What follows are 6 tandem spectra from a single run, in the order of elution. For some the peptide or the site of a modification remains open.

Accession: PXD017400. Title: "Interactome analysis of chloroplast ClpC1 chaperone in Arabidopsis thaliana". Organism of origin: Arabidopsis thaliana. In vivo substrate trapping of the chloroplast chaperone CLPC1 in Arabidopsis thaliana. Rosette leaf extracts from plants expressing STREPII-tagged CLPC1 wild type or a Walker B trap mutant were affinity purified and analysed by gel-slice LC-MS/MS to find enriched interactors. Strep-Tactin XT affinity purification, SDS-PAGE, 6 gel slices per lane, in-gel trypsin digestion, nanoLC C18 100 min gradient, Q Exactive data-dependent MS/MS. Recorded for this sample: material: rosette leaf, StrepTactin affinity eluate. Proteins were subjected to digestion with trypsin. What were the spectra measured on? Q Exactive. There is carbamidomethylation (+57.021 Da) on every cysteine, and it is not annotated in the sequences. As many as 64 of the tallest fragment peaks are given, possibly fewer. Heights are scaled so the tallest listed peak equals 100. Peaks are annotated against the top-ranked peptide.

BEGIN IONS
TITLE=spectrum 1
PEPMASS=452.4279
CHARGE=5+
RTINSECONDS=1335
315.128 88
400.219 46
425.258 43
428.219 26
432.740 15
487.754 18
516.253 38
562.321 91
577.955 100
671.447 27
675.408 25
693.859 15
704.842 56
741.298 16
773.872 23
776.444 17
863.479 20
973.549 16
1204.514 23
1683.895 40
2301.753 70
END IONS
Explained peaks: 425.258 -> y_3, 562.321 -> y_4, 675.408 -> y_5, 776.444 -> y_6, 863.479 -> y_7, 704.842 -> y_11²⁺, 577.955 -> y_14³⁺, 315.128 -> b_4, 428.219 -> b_5, 973.549 -> y_8-H2O, 487.754 -> y_8-NH3²⁺, 400.219 -> a_5
Peptide call: AGADIVSVHCEQQSTIHLHR
Certainty: good, 90%
Residues whose order the peaks leave open: A1-D4, S7-H9, C10-Q13, L18-R20

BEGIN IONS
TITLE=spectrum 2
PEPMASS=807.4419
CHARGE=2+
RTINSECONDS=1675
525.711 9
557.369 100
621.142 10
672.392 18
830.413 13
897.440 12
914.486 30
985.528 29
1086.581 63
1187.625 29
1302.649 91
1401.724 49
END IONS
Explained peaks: 557.369 -> y_5, 672.392 -> y_6, 914.486 -> y_8, 985.528 -> y_9, 1086.581 -> y_10, 1187.625 -> y_11, 1302.649 -> y_12, 1401.724 -> y_13
Peptide call: LVVDTTANQDPLVTK
Certainty: firm, 99%
Residues whose order the peaks leave open: L1-V2, N8-Q9, P11-K15

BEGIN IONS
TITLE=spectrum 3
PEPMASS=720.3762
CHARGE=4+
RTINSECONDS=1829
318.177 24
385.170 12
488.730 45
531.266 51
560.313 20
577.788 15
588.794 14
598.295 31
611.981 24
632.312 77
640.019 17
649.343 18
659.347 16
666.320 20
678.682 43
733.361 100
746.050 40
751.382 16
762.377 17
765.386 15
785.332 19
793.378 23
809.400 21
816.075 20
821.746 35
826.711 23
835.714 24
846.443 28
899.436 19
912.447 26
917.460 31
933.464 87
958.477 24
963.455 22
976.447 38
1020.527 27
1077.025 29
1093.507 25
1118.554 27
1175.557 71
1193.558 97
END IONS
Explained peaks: 531.266 -> y_6, 632.312 -> y_7, 733.361 -> y_8, 846.443 -> y_9, 933.464 -> y_10, 318.177 -> b_3, 577.788 -> b_10²⁺, 649.343 -> b_18³⁺
Peptide call: AFVVHELKDDLGKGGHELSLTTGNAGGR
Certainty: good, 90%
Residues whose order the peaks leave open: A1-V3, V4-D10, L11-L18, G23-R28

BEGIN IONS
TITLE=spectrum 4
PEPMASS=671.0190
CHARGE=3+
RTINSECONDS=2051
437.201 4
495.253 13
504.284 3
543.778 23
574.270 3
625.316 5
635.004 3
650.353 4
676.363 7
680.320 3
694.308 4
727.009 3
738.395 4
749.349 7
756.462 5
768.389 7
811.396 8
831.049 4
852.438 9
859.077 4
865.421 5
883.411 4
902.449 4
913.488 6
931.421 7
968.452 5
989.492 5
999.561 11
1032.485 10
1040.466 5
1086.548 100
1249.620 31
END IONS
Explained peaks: 738.395 -> y_6, 852.438 -> y_7, 989.492 -> y_8, 495.253 -> y_8²⁺, 1086.548 -> y_9, 543.778 -> y_9²⁺, 1249.620 -> y_10, 625.316 -> y_10²⁺, 437.201 -> internal-YSSV
Peptide call: ILYSSVVYPHNYGFVPR
Certainty: good, 90%
Residues whose order the peaks leave open: I1-V7, Y12-R17

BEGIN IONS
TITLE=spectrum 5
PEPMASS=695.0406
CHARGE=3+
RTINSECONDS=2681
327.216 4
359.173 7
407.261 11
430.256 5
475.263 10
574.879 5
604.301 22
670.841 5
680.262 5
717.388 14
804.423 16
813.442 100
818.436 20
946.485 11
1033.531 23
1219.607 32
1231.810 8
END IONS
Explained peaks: 475.263 -> y_5, 604.301 -> y_6, 717.388 -> y_7, 818.436 -> y_8, 946.485 -> y_9, 1033.531 -> y_10, 1219.607 -> y_11, 813.442 -> y_15²⁺, 359.173 -> b_4, 804.423 -> y_15-H2O²⁺
Peptide call: AMVGVPPLVWSQTLEAAASR
Certainty: good, 90%
Residues whose order the peaks leave open: A1-G4, P6-V9, A16-R20

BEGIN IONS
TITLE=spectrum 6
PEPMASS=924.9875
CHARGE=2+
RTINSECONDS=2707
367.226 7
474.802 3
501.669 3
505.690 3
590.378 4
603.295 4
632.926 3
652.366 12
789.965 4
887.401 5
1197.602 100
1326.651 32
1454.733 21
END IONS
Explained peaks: 652.366 -> y_5, 1197.602 -> b_11, 1326.651 -> b_12, 1454.733 -> b_13
Peptide call: HNNVSGARTLFEKFTK
Certainty: tentative, 60%